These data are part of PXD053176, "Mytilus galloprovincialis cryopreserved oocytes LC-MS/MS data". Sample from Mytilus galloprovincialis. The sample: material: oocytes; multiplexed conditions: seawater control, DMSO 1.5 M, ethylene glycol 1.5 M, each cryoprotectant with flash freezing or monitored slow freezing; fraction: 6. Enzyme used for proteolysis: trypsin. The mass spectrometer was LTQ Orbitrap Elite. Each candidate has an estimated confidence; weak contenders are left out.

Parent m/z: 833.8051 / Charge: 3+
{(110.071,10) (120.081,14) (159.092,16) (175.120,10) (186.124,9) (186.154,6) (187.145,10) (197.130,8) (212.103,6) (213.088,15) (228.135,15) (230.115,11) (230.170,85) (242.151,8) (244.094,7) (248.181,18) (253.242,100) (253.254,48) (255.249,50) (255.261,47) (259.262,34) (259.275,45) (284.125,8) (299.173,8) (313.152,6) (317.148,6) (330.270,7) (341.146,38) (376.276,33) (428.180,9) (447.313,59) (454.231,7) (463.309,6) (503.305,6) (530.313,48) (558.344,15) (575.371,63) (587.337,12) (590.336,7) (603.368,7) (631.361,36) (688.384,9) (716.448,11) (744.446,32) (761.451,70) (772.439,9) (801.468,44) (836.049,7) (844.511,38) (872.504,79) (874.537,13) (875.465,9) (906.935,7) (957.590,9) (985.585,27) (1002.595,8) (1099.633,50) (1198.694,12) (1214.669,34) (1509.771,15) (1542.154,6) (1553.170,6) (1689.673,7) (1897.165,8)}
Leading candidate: K(tmt)GDTLGALNVSPDQLWQAK(tmt)
Confidence in the match: 0.99
Next best: none in contention
Elemental formula: C106[13C]8H185N27[15N]2O33 | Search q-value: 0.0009 | Protein match: Uncharacterized protein (MGAL_10B058650, A0A8B6FVL8) | Species: Mytilus galloprovincialis | Precursor neutral mass: 2498.393 Da
Peak assignments: 159.092 imm(W), 213.088 int(PD), 228.135 int(LN), 230.170 intact tag, 242.151 int(QL), 244.094 int(DQ), 299.173 int(ALN), 330.270 a1, 341.146 int(PDQ), 376.276 y1, 428.180 int(SPDQ), 447.313 y2, 454.231 int(PDQL), 530.313 b3, 558.344 y3-NH3, 575.371 y3, 603.368 a4, 631.361 b4, 716.448 a5, 744.446 b5, 761.451 y4, 801.468 b6, 844.511 a7, 872.504 b7, 874.537 y5, 957.590 a8, 985.585 b8, 1002.595 y6, 1099.633 b9, 1198.694 b10, 1214.669 y8